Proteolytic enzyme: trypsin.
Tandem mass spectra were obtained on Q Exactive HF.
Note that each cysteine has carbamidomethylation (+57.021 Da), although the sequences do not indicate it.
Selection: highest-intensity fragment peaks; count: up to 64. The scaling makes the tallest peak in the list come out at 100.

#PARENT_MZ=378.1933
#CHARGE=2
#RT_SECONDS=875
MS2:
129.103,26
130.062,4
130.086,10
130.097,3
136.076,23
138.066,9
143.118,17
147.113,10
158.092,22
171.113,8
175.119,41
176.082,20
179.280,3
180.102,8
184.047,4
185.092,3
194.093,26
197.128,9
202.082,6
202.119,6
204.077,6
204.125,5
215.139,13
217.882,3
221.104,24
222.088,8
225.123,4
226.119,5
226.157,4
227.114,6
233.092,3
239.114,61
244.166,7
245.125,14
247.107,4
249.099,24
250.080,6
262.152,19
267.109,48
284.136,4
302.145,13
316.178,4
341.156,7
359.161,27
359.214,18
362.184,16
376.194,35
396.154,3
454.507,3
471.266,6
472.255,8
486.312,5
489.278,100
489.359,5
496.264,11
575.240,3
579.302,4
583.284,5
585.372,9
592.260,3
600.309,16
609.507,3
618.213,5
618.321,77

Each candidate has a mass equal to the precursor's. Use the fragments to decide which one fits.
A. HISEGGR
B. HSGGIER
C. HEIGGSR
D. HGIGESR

Select C (HEIGGSR).

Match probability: 0.99
Assignments:
489.278 y5+
618.321 y6+
239.114 a2+
267.109 b2+
175.119 y1+
376.194 y4+
249.099 b2-H2O+
158.092 y1-NH3+
262.152 y2+
143.118 int. IG-CO
600.309 y6-H2O+
362.184 b3-H2O+
245.125 y2-NH3+
302.145 y3-NH3+
171.113 int. IG
472.255 y5-NH3+
202.082 int. GGS
471.266 y5-H2O+